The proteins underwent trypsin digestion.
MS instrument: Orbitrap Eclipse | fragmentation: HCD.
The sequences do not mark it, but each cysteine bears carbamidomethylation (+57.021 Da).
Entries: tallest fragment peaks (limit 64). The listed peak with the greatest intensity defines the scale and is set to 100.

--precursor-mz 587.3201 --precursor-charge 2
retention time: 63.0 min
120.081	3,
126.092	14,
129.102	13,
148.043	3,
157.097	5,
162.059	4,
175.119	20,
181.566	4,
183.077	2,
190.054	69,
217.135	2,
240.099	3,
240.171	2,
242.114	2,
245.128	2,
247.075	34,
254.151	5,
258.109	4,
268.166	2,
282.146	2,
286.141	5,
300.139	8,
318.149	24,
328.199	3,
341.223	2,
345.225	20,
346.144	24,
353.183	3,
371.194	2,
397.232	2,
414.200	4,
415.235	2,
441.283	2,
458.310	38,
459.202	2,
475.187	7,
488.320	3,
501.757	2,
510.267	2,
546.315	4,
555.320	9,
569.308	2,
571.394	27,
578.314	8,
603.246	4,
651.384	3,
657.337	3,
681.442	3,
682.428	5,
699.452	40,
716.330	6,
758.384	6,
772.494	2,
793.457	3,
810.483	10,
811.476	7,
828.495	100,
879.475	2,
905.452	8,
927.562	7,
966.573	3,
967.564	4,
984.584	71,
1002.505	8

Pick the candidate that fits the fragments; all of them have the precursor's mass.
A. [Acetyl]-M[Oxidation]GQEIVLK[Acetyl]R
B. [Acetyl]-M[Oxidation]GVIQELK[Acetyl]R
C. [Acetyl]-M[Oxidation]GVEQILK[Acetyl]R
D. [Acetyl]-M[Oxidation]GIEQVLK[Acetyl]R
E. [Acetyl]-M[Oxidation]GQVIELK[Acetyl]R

Candidate C: [Acetyl]-M[Oxidation]GVEQILK[Acetyl]R.

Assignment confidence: high, 99%
Fragment annotation: 175.12 -> y1 | 345.23 -> y2 | 458.31 -> y3 | 571.39 -> y4 | 699.45 -> y5 | 828.50 -> y6 | 927.56 -> y7 | 984.58 -> y8 | 190.05 -> b1 | 247.08 -> b2 | 346.14 -> b3 | 475.19 -> b4 | 603.25 -> b5 | 716.33 -> b6 | 328.20 -> y2-NH3 | 441.28 -> y3-NH3 | 682.43 -> y5-NH3 | 810.48 -> y6-H2O | 811.48 -> y6-NH3 | 966.57 -> y8-H2O | 967.56 -> y8-NH3 | 183.08 -> b2-CH4SO | 282.15 -> b3-CH4SO | 162.06 -> a1 | 318.15 -> a3 | 555.32 -> prec-CH4SO^2+ | 578.31 -> prec-H2O^2+ | 129.10 -> int(GV-CO) | 157.10 -> int(GV) | 240.10 -> int(EQ-H2O) | 258.11 -> int(EQ) | 286.14 -> int(GVE) | 353.18 -> int(EQI-H2O) | 371.19 -> int(EQI) | 414.20 -> int(GVEQ) | 126.09 -> Imm-K(ac)-NH3